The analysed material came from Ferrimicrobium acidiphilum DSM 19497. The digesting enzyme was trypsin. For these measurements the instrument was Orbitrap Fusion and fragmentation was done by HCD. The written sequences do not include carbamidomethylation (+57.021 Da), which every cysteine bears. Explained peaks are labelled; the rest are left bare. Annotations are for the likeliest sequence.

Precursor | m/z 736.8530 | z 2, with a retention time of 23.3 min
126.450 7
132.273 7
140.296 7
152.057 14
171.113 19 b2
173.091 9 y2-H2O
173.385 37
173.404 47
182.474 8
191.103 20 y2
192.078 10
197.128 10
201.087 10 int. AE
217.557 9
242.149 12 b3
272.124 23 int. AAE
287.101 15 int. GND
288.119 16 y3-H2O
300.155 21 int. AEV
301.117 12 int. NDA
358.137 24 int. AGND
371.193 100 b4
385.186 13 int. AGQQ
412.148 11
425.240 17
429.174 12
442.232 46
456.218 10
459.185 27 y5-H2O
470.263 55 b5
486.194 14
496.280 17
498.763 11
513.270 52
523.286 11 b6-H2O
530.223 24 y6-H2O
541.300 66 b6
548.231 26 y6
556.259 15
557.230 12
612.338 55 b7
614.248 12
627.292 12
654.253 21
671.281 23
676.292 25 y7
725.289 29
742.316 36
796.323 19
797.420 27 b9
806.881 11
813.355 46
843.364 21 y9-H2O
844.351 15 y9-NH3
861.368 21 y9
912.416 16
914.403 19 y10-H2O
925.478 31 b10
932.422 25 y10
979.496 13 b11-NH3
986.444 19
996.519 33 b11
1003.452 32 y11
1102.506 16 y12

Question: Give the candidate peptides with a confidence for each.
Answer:
  VAAEVAAGQQAGNDAT - near certain, 99%

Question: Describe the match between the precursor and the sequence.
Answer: Calc. m/z 736.8524, error +0.8 ppm.

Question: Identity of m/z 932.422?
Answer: The peak at m/z 932.422 is y10: the last 10 residues (AGQQAGNDAT), charge 1+.

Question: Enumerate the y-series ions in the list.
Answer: y2, y6, y7, y9, y10, y11 and y12.

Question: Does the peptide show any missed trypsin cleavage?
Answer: None present.